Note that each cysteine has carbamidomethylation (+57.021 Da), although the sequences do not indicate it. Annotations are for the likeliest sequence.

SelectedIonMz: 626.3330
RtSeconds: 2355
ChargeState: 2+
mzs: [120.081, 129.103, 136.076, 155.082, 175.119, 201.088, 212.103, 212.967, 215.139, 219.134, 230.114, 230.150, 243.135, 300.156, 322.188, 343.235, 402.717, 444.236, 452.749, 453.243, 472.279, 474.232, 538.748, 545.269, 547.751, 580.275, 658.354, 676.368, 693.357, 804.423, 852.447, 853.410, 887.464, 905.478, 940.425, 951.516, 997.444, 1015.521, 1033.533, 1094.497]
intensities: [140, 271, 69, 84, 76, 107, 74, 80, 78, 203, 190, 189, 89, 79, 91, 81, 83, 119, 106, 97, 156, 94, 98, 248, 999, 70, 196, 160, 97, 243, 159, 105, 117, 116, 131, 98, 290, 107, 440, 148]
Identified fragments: b9 at 1033.53, b7 at 804.42, y2 at 219.13, b6-18 at 658.35, b2 at 230.15, b6 at 676.37, b4 at 472.28, imm F at 120.08, b8-18(2+) at 444.24, b8-18 at 887.46, b8 at 905.48, b9-18 at 1015.52, b8(2+) at 453.24, b7(2+) at 402.72, b3 at 343.24, internal IEG at 300.16
Ranked matches:
- TKIEGFQTQIS	99%
Modifications: none
Elemental formula: C55H90N14O19
Calculated mass: 1250.6507 Da
Precursor mass error: +0.6 ppm
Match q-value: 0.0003
From protein: Proteasome activator complex subunit 1 (psme1, Q9PTH5)
Cleavage: one end was not made by the enzyme
Order taken from the database: T1-K2, G5-F6, I10-S11

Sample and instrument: The sample under study is from Danio rerio. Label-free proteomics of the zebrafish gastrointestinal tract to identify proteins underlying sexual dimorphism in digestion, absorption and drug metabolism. The proteins had been digested by trypsin. The instrument was Q Exactive HF, and the fragmentation method was HCD.